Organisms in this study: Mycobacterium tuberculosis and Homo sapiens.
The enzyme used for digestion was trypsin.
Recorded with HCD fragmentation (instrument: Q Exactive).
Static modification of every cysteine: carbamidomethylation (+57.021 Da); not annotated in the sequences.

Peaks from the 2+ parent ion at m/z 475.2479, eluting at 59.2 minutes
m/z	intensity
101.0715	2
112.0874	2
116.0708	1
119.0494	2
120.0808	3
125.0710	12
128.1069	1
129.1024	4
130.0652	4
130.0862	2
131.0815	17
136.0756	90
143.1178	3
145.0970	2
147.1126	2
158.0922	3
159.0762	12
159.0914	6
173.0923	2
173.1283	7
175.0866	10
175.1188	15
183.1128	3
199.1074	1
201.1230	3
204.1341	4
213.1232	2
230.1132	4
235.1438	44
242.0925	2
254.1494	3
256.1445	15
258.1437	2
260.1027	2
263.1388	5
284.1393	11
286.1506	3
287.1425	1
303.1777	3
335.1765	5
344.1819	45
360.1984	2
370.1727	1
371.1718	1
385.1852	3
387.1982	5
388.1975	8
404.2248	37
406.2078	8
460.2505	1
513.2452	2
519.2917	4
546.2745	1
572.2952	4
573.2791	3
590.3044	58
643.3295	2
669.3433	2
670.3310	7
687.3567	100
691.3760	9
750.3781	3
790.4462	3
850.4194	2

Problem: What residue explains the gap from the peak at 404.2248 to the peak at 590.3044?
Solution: The gap amounts to 186.0796; the matching residue is tryptophan (W) at residue mass 186.0793.

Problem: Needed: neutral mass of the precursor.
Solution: Multiplying (m/z − 1.00728) by 2 gives a neutral mass of 948.481 Da.

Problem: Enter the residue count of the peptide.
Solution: The peptide is 7 residues long.

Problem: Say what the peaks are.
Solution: y5 = 687.3567, Imm-Y = 136.0756, y4 = 590.3044, y5^2 = 344.1819, a2 = 235.1438, y3 = 404.2248, PW-28 internal = 256.1445, y1 = 175.1188, PW internal = 284.1393, y5-17 = 670.3310, Imm-W = 159.0914, y5-18^2 = 335.1765, y3-17 = 387.1982, b2 = 263.1388, TQ internal = 230.1132, y4-18 = 572.2952, y2 = 303.1777, y2-17 = 286.1506, y4-17 = 573.2791, PWT internal = 385.1852, y1-17 = 158.0922, y5-18 = 669.3433, Imm-R-17 = 112.0874, y6 = 850.4194, Imm-Q = 101.0715, PWTQ internal = 513.2452, y4-17^2 = 287.1425, b4 = 546.2745

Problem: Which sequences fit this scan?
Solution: VYPWTQR
Confidence: 0.99

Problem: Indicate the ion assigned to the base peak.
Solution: m/z 687.3567: y5, the last 5 residues (PWTQR), charge 1+.

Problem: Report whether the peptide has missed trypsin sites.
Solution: Missed sites: 0.

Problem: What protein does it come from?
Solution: Hemoglobin subunit delta (HBD, P02042, Homo sapiens), residues 35 to 41; it is shared, with other genes numbering 6.

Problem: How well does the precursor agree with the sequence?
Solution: Calc. m/z 475.2482, error -0.5 ppm.